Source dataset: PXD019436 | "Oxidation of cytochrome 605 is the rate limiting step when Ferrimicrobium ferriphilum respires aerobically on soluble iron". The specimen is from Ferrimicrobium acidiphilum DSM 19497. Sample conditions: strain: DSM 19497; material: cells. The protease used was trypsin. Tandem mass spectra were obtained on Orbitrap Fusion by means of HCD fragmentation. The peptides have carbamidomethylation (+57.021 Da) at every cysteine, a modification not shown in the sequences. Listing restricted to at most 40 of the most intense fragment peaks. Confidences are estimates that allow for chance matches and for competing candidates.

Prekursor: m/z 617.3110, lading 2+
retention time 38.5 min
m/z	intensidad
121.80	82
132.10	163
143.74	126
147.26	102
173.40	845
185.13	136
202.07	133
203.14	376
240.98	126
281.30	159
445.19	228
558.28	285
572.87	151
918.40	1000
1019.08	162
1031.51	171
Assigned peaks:
132.10 → y1
185.13 → y2-18
203.14 → y2
445.19 → b4
558.28 → b5
918.40 → b9
Peptide: CNIGITSGDIAL, 90%
PTMs: only the fixed ones | Formula: C51H88N14O19S | Error: +0.3 ppm | Intensity explained: 52% | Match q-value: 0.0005 | From protein: Succinate--CoA ligase [ADP-forming] subunit alpha (sucD, A0A0D8FSZ0) | Protein positions: 135-146